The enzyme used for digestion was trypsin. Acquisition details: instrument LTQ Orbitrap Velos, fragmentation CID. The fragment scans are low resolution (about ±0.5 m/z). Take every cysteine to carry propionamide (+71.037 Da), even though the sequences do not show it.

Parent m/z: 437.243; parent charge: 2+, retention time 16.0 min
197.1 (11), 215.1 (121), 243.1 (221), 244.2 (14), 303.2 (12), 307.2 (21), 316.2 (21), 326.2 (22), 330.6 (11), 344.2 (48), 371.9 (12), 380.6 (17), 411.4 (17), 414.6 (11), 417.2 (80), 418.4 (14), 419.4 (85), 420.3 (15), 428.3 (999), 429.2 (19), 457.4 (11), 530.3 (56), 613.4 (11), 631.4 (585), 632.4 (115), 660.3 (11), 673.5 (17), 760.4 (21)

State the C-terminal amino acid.
Arginine (R)

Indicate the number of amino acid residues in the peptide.
Peptide length = 7 residues.

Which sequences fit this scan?
LETINQR - confident

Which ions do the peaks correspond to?
428.3  prec-H2O²⁺
631.4  y5
243.1  b2
215.1  a2
632.4  y5 iso1
417.2  y3
530.3  y4
344.2  b3
326.2  b3-H2O
760.4  y6
307.2  y5-H2O²⁺
418.4  y3 iso1
303.2  y2

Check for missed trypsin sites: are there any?
No missed sites.